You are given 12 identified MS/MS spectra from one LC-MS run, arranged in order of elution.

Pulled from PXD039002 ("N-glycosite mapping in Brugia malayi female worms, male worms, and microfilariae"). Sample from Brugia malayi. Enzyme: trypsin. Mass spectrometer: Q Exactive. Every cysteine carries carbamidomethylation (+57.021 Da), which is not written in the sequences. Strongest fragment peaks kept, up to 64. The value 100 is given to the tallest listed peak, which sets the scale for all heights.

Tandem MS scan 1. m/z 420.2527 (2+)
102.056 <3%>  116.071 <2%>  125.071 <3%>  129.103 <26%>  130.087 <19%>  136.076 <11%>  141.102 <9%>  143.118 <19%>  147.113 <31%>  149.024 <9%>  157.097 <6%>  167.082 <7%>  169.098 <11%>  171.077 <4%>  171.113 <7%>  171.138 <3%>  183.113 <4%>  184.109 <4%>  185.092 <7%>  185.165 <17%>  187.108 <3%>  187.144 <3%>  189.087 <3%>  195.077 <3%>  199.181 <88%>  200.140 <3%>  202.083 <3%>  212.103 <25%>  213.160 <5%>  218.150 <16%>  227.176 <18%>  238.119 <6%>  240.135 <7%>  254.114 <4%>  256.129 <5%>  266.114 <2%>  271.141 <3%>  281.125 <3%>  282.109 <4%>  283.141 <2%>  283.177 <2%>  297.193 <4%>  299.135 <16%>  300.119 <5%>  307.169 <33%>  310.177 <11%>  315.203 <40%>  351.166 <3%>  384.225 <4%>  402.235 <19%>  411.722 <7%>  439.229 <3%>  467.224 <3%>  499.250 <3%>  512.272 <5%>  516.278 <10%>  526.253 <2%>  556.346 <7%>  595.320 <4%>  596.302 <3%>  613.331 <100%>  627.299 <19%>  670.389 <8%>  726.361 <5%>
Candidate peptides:
1) LIPNTGPK, 0.95
Mods: none
Explained intensity: 56%
Bonds covered: 4 of 7
Precursor neutral mass: 838.491 Da
Residues whose order the peaks leave open: T5-P7
Interpreted peaks: y1-H2O = 129.10, y1-NH3 = 130.09, y1 = 147.11, internal PN-CO = 184.11, a2 = 199.18, internal PN = 212.10, b2 = 227.18, internal TGP-H2O = 238.12, internal TGP = 256.13, y3-H2O = 283.18, y6^2+ = 307.17, y4-H2O = 384.23, y4 = 402.24, internal PNTGP = 467.22, y5-NH3 = 499.25, y5 = 516.28, y6-H2O = 595.32, y6-NH3 = 596.30, y6 = 613.33

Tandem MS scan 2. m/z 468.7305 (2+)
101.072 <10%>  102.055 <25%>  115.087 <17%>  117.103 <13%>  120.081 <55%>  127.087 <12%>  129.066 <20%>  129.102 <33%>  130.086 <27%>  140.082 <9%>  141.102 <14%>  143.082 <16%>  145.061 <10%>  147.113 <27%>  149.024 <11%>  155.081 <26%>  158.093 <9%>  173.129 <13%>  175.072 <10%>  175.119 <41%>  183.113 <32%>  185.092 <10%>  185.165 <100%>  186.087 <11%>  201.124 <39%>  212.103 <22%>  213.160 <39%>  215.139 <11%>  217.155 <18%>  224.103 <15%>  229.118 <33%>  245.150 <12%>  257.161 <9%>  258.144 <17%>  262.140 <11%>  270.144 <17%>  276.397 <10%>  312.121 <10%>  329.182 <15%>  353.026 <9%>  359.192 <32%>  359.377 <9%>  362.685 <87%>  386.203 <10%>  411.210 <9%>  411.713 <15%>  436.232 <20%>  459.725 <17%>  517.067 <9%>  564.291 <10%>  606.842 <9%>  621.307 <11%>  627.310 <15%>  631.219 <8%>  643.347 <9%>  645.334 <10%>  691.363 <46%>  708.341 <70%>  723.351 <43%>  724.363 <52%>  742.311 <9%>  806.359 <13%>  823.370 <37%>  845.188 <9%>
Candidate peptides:
1) LDSGQNFR, 0.99
Mods: none
Explained intensity: 25%
Bonds covered: 6 of 7
Precursor neutral mass: 935.446 Da
Residues whose order the peaks leave open: N6-F7
Interpreted peaks: immonium Q = 101.07, immonium F = 120.08, y1-NH3 = 158.09, y1 = 175.12, a2 = 201.12, b2 = 229.12, y3 = 436.23, precursor-H2O^2+ = 459.73, y4 = 564.29, y5 = 621.31, y6 = 708.34, y7 = 823.37

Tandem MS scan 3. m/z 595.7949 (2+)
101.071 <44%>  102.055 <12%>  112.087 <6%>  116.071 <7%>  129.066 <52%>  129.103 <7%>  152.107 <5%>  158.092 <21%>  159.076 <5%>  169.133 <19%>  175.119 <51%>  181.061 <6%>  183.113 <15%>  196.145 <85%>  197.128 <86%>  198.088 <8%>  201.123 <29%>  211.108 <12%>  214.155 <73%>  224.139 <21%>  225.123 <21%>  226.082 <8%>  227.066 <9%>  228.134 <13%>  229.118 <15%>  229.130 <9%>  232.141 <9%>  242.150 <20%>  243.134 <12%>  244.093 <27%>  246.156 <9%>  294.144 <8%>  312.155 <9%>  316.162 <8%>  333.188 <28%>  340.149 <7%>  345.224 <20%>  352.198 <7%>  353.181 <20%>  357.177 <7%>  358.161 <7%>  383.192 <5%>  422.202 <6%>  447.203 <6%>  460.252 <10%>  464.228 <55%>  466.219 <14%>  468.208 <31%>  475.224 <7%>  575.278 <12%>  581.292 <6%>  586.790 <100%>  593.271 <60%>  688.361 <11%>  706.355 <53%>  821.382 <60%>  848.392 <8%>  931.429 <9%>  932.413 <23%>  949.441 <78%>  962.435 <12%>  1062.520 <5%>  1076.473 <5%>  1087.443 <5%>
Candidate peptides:
1) QIQDLEMSAR, 0.99
Mods: none
Explained intensity: 68%
Bonds covered: 9 of 9
Precursor neutral mass: 1189.575 Da
Residues whose order the peaks leave open: none
Interpreted peaks: a1 = 101.07, immonium E = 102.06, immonium R-NH3 = 112.09, y1-NH3 = 158.09, internal SA = 159.08, y1 = 175.12, internal DL-CO = 201.12, a2 = 214.16, b2-H2O = 224.14, b2-NH3 = 225.12, internal DL = 229.12, y2-NH3 = 229.13, b2 = 242.15, internal LE = 243.13, internal QD = 244.09, y2 = 246.16, y3-NH3 = 316.16, y3 = 333.19, internal DLE-H2O = 340.15, b3-H2O = 352.20, b3-NH3 = 353.18, internal IQD = 357.18, internal DLE = 358.16, y4-NH3 = 447.20, y4 = 464.23, y8-H2O^2+ = 466.22, b4-NH3 = 468.21, y8^2+ = 475.22, b5-NH3 = 581.29, precursor-H2O^2+ = 586.79, y5 = 593.27, y6 = 706.36, y7 = 821.38, y8-H2O = 931.43, y8-NH3 = 932.41, y8 = 949.44, y9 = 1062.52

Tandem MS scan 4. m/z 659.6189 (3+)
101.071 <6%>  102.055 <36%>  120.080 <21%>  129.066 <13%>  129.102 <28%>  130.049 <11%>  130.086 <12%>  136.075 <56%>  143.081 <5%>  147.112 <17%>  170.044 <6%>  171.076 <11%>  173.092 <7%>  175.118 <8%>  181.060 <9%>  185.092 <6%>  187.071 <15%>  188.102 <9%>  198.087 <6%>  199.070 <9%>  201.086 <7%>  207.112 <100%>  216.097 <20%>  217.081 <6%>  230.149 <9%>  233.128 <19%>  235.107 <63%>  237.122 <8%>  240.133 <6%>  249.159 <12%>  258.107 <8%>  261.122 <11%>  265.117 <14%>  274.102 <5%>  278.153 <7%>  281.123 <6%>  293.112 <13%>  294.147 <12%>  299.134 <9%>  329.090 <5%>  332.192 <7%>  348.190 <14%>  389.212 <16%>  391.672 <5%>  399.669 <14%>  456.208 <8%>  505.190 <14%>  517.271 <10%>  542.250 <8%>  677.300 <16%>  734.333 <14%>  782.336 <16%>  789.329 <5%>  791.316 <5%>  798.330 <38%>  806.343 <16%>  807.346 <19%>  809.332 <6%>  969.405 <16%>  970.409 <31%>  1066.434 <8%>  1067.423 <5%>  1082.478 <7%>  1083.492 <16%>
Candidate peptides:
1) NTTYEAEAGELPYEDM[+15.9949]K, 0.90
Mods: oxidation on M16
Explained intensity: 36%
Bonds covered: 6 of 16
Precursor neutral mass: 1975.835 Da
Residues whose order the peaks leave open: N1-T2, T3-E7, A8-E10, P12-D15
Interpreted peaks: immonium E = 102.06, y1-H2O = 129.10, y1-NH3 = 130.09, immonium Y = 136.08, y1 = 147.11, a2 = 188.10, b2-H2O = 198.09, b2-NH3 = 199.07, b2 = 216.10, y2-CH4SO = 230.15, internal EAG = 258.11, y2 = 294.15, b3-H2O = 299.13, y6^2+ = 399.67, y7^2+ = 456.21, internal PYED = 505.19, y6-CH4SO = 734.33, b7-H2O = 791.32, y6 = 798.33, b7 = 809.33, b10 = 1066.43
Probably mixed in: SFLYECGAGGQK, 2+, precursor 658.80. Ions: b2 = 235.11, y3 = 332.19, b3 = 348.19, y4 = 389.21, y6 = 517.27, y7 = 677.30, y8 = 806.34, y9 = 969.41

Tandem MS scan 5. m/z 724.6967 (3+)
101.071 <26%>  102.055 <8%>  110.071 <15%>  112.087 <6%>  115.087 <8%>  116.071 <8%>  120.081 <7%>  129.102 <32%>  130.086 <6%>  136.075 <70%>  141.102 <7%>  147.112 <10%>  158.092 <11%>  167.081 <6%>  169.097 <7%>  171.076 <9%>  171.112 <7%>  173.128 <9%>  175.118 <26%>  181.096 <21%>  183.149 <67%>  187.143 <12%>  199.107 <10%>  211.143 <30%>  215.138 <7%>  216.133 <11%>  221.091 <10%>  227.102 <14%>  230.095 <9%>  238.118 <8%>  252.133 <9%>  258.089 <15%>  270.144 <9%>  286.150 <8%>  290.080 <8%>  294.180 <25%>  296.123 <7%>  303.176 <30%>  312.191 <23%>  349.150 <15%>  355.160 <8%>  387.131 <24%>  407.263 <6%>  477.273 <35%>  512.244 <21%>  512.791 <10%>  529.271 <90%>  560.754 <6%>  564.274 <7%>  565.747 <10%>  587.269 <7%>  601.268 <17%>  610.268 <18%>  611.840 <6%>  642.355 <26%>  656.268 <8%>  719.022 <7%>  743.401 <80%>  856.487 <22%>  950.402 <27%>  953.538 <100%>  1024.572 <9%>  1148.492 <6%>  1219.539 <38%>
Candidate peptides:
1) YGQSKPCEPTAPITIPEQR, 0.99
Mods: only the fixed ones
Explained intensity: 88%
Bonds covered: 12 of 18
Precursor neutral mass: 2171.068 Da
Residues whose order the peaks leave open: Y1-G2, S4-K5, P6-E8, P9-T10, P16-E17
Interpreted peaks: immonium Q = 101.07, immonium E = 102.06, immonium R-NH3 = 112.09, immonium Y = 136.08, internal AP-CO = 141.10, y1-NH3 = 158.09, internal AP = 169.10, internal PT-CO = 171.11, y1 = 175.12, internal PT-H2O = 181.10, internal PI-CO = 183.15, internal IT-CO = 187.14, internal PT = 199.11, internal PI = 211.14, internal IT = 215.14, internal SK = 216.13, b2 = 221.09, internal EP = 227.10, internal PC-CO = 230.10, internal PTA-H2O = 252.13, internal PC = 258.09, internal PTA = 270.14, y2-NH3 = 286.15, internal CE = 290.08, internal PIT-H2O = 294.18, y2 = 303.18, internal PIT = 312.19, b3 = 349.15, internal PEQ = 355.16, internal PCE = 387.13, y8^2+ = 477.27, y4-NH3 = 512.24, y9^2+ = 512.79, y4 = 529.27, b5 = 564.27, b10-H2O^2+ = 565.75, b11-H2O^2+ = 601.27, b11^2+ = 610.27, y11^2+ = 611.84, y5 = 642.36, internal PCEPTA = 656.27, precursor-NH3^3+ = 719.02, y6 = 743.40, y7 = 856.49, b8 = 950.40, y8 = 953.54, y9 = 1024.57, b10 = 1148.49, b11 = 1219.54

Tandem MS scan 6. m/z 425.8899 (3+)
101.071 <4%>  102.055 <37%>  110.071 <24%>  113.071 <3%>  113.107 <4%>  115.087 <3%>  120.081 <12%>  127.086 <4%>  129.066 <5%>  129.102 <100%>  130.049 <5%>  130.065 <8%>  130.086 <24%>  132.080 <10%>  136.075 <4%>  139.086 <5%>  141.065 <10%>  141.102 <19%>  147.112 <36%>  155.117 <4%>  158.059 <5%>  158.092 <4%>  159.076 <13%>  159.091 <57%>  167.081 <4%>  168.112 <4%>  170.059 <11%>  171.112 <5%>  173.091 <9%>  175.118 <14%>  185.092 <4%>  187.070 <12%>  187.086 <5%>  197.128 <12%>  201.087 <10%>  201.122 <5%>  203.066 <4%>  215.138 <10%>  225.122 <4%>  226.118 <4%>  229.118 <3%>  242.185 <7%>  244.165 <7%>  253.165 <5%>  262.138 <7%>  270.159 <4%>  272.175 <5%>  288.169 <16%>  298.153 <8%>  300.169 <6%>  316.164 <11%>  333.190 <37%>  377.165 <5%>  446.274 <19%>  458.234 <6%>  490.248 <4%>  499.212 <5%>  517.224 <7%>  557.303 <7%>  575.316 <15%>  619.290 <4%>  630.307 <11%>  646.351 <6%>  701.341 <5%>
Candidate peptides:
1) LKGESDAEIWK, 0.99
Mods: none
Explained intensity: 54%
Bonds covered: 6 of 10
Precursor neutral mass: 1274.648 Da
Residues whose order the peaks leave open: L1-K2, G3-D6
Interpreted peaks: immonium E = 102.06, y1-H2O = 129.10, y1-NH3 = 130.09, b3-H2O^2+ = 141.10, y1 = 147.11, immonium W = 159.09, b2 = 242.19, y2-NH3 = 316.16, y2 = 333.19, y3 = 446.27, y4-H2O = 557.30, y4 = 575.32, b6 = 630.31, y5 = 646.35, b7 = 701.34

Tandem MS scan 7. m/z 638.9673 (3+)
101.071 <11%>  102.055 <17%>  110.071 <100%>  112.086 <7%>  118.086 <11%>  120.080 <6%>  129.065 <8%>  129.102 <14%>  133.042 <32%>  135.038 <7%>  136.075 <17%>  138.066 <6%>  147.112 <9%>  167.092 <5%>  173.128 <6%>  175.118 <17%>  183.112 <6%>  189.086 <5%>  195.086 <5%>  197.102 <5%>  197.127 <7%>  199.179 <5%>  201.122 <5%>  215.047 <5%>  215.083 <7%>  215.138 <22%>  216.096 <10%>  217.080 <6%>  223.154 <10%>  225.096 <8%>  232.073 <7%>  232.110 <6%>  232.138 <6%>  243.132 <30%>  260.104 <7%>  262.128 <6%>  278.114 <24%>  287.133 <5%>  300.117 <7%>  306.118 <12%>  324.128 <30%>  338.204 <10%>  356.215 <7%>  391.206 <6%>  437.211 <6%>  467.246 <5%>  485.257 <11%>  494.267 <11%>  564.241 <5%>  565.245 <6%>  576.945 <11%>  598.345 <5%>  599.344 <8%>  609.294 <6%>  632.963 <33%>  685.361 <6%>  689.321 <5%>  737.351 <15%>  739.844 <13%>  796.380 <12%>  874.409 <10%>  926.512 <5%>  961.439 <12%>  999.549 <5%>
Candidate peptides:
1) EGHITSETVSHQDYVGR, 0.99
Mods: none
Explained intensity: 59%
Bonds covered: 11 of 16
Precursor neutral mass: 1913.880 Da
Residues whose order the peaks leave open: E1-G2, S6-V9, Y14-V15
Interpreted peaks: immonium Q = 101.07, a1 = 102.06, immonium H = 110.07, immonium R-NH3 = 112.09, immonium Y = 136.08, internal GH-CO = 167.09, internal TV-CO = 173.13, y1 = 175.12, internal TV-H2O = 183.11, internal TS = 189.09, internal GH = 195.09, internal SH-CO = 197.10, internal IT-H2O = 197.13, internal TV = 201.12, internal IT = 215.14, internal SE = 217.08, internal SH = 225.10, y2 = 232.14, b3-H2O = 306.12, b3 = 324.13, b4 = 437.21, y4 = 494.27, y15^3+ = 576.95, y5 = 609.29, precursor-H2O^3+ = 632.96, y12^2+ = 689.32, y6 = 737.35, y13^2+ = 739.84, y14^2+ = 796.38, y7 = 874.41, y8 = 961.44

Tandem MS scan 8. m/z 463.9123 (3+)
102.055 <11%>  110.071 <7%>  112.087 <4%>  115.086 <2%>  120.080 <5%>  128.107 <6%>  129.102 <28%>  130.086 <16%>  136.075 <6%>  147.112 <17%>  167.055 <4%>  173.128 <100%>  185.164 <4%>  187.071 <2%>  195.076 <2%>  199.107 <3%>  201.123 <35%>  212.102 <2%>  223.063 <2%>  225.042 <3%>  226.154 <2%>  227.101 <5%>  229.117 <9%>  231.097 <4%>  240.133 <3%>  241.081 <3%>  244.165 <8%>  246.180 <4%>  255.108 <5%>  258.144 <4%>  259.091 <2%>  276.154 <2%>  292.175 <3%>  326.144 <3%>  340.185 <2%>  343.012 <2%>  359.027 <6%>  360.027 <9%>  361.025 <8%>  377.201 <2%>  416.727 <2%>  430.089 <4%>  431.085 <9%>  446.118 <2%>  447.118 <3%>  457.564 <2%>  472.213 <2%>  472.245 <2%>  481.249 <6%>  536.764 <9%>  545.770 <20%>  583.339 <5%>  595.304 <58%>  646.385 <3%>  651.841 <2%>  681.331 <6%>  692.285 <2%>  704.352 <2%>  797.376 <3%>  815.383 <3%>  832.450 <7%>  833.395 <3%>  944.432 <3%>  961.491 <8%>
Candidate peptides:
1) SLVEEADRLTEK, 0.99
Mods: none
Explained intensity: 70%
Bonds covered: 9 of 11
Precursor neutral mass: 1388.715 Da
Residues whose order the peaks leave open: A6-D7, R8-L9
Interpreted peaks: immonium E = 102.06, immonium R-NH3 = 112.09, y1-H2O = 129.10, y1-NH3 = 130.09, y1 = 147.11, a2 = 173.13, internal AD = 187.07, b2 = 201.12, internal VE = 229.12, internal TE = 231.10, internal EE-H2O = 241.08, y2-H2O = 258.14, internal EE = 259.09, y2 = 276.15, y3 = 377.20, y7^2+ = 416.73, internal EADR = 472.21, y8-H2O^2+ = 472.25, y8^2+ = 481.25, y9-H2O^2+ = 536.76, y9^2+ = 545.77, y10^2+ = 595.30, y5 = 646.39, y11^2+ = 651.84, y7 = 832.45, y8 = 961.49

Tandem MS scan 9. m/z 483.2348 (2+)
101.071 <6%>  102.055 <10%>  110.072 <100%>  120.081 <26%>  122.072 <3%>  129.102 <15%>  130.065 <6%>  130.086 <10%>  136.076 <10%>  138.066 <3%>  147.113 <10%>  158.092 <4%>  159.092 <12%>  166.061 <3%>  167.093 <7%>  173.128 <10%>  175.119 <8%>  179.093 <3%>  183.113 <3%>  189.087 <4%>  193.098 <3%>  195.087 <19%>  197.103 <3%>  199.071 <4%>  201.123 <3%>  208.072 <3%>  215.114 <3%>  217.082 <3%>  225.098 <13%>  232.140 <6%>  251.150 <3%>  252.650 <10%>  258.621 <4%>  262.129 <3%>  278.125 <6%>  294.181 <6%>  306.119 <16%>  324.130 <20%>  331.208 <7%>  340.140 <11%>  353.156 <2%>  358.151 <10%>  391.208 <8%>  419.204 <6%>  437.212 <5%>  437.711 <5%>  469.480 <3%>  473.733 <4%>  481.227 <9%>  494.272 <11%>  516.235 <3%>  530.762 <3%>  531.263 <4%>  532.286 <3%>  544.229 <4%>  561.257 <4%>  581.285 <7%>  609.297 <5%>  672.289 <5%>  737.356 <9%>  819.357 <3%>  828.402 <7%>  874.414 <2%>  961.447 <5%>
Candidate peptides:
1) HGYWQFK, 0.99
Mods: none
Explained intensity: 50%
Bonds covered: 6 of 6
Precursor neutral mass: 964.455 Da
Residues whose order the peaks leave open: none
Interpreted peaks: immonium Q = 101.07, immonium H = 110.07, immonium F = 120.08, y1-H2O = 129.10, y1-NH3 = 130.09, immonium Y = 136.08, y1 = 147.11, immonium W = 159.09, a2 = 167.09, b2 = 195.09, y2 = 294.18, b3-H2O = 340.14, b3 = 358.15, a4 = 516.24, b4 = 544.23, b5 = 672.29, b6 = 819.36, y6 = 828.40
Probably mixed in: EGHIISETVSHQDYVGR, 4+, precursor 482.49. Ions: y1 = 175.12, y2 = 232.14, b3 = 324.13, y3 = 331.21, b4 = 437.21, y4 = 494.27, y5 = 609.30, y6 = 737.36, y7 = 874.41, y8 = 961.45

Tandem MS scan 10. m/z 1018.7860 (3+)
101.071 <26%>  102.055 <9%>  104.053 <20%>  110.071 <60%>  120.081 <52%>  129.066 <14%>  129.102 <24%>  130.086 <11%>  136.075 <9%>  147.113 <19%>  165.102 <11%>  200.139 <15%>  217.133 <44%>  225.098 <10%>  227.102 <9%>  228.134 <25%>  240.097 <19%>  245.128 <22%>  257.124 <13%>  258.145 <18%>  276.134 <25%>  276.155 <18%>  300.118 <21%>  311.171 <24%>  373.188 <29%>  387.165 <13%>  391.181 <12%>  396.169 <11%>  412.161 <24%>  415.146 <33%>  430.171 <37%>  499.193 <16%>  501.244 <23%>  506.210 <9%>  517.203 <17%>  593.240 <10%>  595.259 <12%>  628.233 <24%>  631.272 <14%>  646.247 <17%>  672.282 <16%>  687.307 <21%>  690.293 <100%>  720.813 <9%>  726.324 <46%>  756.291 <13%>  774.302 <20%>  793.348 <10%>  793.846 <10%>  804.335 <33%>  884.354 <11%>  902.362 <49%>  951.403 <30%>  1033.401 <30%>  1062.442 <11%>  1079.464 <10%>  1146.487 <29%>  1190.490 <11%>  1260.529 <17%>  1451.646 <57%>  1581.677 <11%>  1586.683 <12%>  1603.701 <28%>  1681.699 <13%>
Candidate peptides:
1) EYHSEQQMINLTEPFQQFNPSDDEK, 0.99
Mods: none
Explained intensity: 90%
Bonds covered: 19 of 24
Precursor neutral mass: 3053.336 Da
Residues whose order the peaks leave open: E1-H3, T12-E13, P14-Q16
Interpreted peaks: immonium Q = 101.07, a1 = 102.06, immonium M = 104.05, immonium H = 110.07, immonium F = 120.08, y1-H2O = 129.10, y1-NH3 = 130.09, immonium Y = 136.08, y1 = 147.11, internal IN-CO = 200.14, internal PF-CO = 217.13, internal HS = 225.10, internal EP = 227.10, internal IN = 228.13, internal PF = 245.13, internal QQ = 257.12, y2-H2O = 258.15, internal FQ = 276.13, y2 = 276.16, internal PSD = 300.12, internal QMI = 373.19, y3 = 391.18, b3-H2O = 412.16, internal PSDD = 415.15, b3 = 430.17, b4-H2O = 499.19, internal PFQQ = 501.24, y4 = 506.21, b4 = 517.20, y5 = 593.24, y10-H2O^2+ = 595.26, b5-H2O = 628.23, b5 = 646.25, y6-H2O = 672.28, b11^2+ = 687.31, y6 = 690.29, y12^2+ = 726.32, b6-H2O = 756.29, b6 = 774.30, b13-H2O^2+ = 793.35, b13-NH3^2+ = 793.85, y7 = 804.34, b7-H2O = 884.35, b7 = 902.36, y8 = 951.40, b8 = 1033.40, y9-NH3 = 1062.44, y9 = 1079.46, b9 = 1146.49, y10-NH3 = 1190.49, b10 = 1260.53, y12 = 1451.65, b13-NH3 = 1586.68, b13 = 1603.70

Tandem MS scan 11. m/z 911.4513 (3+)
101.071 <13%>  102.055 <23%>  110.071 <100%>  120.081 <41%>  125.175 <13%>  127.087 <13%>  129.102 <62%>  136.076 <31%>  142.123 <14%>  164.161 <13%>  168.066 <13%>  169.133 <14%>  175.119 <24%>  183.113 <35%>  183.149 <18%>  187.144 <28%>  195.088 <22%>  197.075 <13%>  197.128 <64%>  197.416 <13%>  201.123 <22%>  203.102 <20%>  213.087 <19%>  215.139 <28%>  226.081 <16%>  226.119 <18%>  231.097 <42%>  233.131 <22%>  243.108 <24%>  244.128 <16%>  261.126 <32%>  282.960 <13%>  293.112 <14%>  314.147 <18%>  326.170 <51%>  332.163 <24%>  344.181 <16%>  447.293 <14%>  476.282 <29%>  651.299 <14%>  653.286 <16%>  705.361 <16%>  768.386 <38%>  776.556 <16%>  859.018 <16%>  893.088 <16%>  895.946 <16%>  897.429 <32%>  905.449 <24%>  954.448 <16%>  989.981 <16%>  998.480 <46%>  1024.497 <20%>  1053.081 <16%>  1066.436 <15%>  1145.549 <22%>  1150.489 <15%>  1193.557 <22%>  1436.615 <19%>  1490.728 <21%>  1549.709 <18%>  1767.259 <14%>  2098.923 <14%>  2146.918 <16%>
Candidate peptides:
1) ITEVNQAADKLIDEGHTEYETISR, 0.99
Mods: none
Explained intensity: 58%
Bonds covered: 12 of 23
Precursor neutral mass: 2731.332 Da
Residues whose order the peaks leave open: I1-T2, N5-Q6, A7-D9, K10-L11, D13-H16, Y19-E20, T21-S23
Interpreted peaks: immonium Q = 101.07, immonium E = 102.06, immonium H = 110.07, immonium Y = 136.08, y1 = 175.12, internal IS-H2O = 183.11, a2 = 187.14, internal GH = 195.09, b2-H2O = 197.13, internal IS = 201.12, internal TE-CO = 203.10, internal TE-H2O = 213.09, b2 = 215.14, internal TE = 231.10, internal NQ = 243.11, internal DK = 244.13, internal EY = 293.11, internal NQA = 314.15, b3-H2O = 326.17, b3 = 344.18, y4 = 476.28, y6 = 768.39, y15^2+ = 895.95, y7 = 897.43, precursor-H2O^3+ = 905.45, y8 = 998.48, y18^2+ = 1024.50, y20^2+ = 1145.55, y12 = 1436.62, y13 = 1549.71

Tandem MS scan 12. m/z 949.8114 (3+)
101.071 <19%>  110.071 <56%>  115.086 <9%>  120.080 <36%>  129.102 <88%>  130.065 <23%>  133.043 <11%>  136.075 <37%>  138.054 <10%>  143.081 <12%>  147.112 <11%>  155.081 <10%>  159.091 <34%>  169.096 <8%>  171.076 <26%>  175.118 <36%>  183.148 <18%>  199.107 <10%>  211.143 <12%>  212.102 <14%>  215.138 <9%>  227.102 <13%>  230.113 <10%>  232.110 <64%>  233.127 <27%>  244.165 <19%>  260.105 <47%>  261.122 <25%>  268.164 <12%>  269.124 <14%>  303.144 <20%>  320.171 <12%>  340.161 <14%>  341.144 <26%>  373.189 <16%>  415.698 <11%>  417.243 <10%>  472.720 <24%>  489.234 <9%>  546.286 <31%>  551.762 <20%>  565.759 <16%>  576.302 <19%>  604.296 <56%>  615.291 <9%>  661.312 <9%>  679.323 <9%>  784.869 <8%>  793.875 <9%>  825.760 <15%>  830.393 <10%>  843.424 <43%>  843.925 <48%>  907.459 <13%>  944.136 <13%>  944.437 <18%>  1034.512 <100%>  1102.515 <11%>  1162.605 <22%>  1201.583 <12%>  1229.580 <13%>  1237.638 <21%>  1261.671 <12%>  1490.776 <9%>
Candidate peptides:
1) YRFHPENWVQGTAVKPYIDELER, 0.99
Mods: none
Explained intensity: 61%
Bonds covered: 14 of 22
Precursor neutral mass: 2846.412 Da
Residues whose order the peaks leave open: Y1-R2, F3-H4, P5-E6, G11-A13, P16-I18, L21-E22
Interpreted peaks: immonium Q = 101.07, immonium H = 110.07, immonium F = 120.08, immonium Y = 136.08, immonium W = 159.09, y1 = 175.12, internal PE-CO = 199.11, internal GTA-H2O = 212.10, internal PE = 227.10, internal GTA = 230.11, internal PY-CO = 233.13, internal PY = 261.12, b2-NH3 = 303.14, b2 = 320.17, internal PEN = 341.14, b6^2+ = 415.70, y3 = 417.24, b7^2+ = 472.72, internal PYID = 489.23, y4 = 546.29, b8^2+ = 565.76, a4 = 576.30, b4 = 604.30, b9^2+ = 615.29, y5 = 661.31, b10^2+ = 679.32, b13-H2O^2+ = 784.87, b13^2+ = 793.88, b6 = 830.39, y21^3+ = 843.42, b15^2+ = 907.46, precursor-NH3^3+ = 944.14, b7 = 944.44, y8 = 1034.51, y9 = 1162.61, a9 = 1201.58, b9 = 1229.58, y10 = 1261.67, y13 = 1490.78